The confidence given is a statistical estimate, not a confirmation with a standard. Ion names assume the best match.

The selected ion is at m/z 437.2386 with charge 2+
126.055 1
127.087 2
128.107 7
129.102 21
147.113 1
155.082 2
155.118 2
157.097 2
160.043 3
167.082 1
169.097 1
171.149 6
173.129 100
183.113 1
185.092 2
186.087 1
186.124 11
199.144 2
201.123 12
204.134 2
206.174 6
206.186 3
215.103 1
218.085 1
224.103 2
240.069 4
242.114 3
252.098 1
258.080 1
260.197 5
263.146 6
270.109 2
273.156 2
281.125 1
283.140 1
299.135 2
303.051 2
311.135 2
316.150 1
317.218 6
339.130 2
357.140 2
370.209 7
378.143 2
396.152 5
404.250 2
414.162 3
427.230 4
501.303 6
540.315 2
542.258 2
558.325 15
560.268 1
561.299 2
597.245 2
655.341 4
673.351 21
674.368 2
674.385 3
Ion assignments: a2 (173.129), y7 (673.351), y6 (558.325), b2 (201.123), int(GK) (186.124), int(PSGK) (370.209), y3 (317.218), y5 (501.303), y2 (260.197), y7-H2O (655.341), int(GPS) (242.114), int(GPSG) (299.135), int(GPS-H2O) (224.103), y4 (404.250), int(DGP) (270.109), y6-H2O (540.315), int(GP-CO) (127.087), int(SGK) (273.156), int(PS) (185.092), int(GP) (155.082), int(DGPS) (357.140), int(PS-CO) (157.097), int(PS-H2O) (167.082), b2-H2O (183.113), int(VD) (215.103), b3 (316.150)
Possible identities:
* TVDGPSGKL (99%)
Modified residues: none | Chemical formula: C37H64N10O14 | Precursor error: +2.6 ppm | Bonds covered: 6 of 8 | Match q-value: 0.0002 | From protein: Glyceraldehyde-3-phosphate dehydrogenase (GAPDH, P04406) | Protein positions: 187-195

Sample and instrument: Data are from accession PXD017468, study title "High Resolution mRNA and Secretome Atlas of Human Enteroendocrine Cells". The sample is from Homo sapiens. Conditioned medium collected 24 h after 10 µM forskolin stimulation; 10 kDa filtrate peptides desalted by C18 and SCX STAGE tips; nano-LC on Poroshell C18 (95 min gradient), Orbitrap HF-X, data-dependent top-15 HCD. The enzyme used for digestion was trypsin. Frag. method: HCD.